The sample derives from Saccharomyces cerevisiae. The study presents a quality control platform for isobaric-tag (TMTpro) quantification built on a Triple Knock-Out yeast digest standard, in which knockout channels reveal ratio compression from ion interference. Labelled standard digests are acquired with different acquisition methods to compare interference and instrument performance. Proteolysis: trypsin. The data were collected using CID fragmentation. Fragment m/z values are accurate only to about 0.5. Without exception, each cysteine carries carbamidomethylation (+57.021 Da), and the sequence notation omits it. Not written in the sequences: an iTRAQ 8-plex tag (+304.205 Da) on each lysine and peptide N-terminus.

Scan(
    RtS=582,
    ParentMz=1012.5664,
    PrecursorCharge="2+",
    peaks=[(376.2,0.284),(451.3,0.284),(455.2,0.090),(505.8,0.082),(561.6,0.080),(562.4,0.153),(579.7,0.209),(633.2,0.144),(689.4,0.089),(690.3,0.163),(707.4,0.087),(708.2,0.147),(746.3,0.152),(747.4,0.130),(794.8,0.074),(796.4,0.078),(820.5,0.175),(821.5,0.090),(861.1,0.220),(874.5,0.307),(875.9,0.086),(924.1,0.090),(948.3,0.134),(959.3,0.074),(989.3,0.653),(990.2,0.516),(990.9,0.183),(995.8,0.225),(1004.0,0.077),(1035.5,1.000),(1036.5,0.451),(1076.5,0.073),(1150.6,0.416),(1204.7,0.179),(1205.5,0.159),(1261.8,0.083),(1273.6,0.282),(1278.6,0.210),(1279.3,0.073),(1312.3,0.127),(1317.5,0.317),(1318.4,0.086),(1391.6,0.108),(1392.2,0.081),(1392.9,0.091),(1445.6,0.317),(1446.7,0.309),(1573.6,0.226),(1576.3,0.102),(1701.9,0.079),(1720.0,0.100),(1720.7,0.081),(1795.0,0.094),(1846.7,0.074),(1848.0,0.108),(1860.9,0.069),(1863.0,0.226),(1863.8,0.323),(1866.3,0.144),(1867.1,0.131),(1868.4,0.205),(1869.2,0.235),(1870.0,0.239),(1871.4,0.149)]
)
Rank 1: AQELQDSQLQQK
Confidence: 0.99
Elemental formula: C72[13C]14H146N24[15N]2O29 | Calculated mass: 2023.1159 Da | Bond coverage: 10 of 11 | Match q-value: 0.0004 | Protein: U3 small nucleolar ribonucleoprotein protein IMP4 (IMP4, P53941)
Marked peaks:
- 376.2: b1
- 451.3: y1
- 562.4: y2-NH3
- 633.2: b3
- 689.4: y3-H2O
- 690.3: y3-NH3
- 707.4: y3
- 746.3: b4
- 820.5: y4
- 821.5: y4 isotope
- 874.5: b5
- 989.3: b6
- 990.2: b6 isotope
- 1035.5: y6
- 1036.5: y6 isotope
- 1076.5: b7
- 1150.6: y7
- 1204.7: b8
- 1205.5: b8 isotope
- 1278.6: y8
- 1317.5: b9
- 1318.4: b9 isotope
- 1391.6: y9
- 1445.6: b10
- 1446.7: b10 isotope
- 1573.6: b11